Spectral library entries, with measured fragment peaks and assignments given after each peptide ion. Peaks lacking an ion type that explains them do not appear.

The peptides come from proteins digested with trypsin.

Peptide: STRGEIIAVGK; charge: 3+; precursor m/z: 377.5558
84.081 3 immonium K-NH3
86.097 100 immonium L/I
129.102 9 y1-H2O
130.088 4 y1-NH3
147.113 5 y1
204.134 35 y2
303.204 4 y3
374.241 31 y4
503.258 10 a5
531.251 41 b5
616.344 7 a6
644.333 11 b6
Conf.: almost certain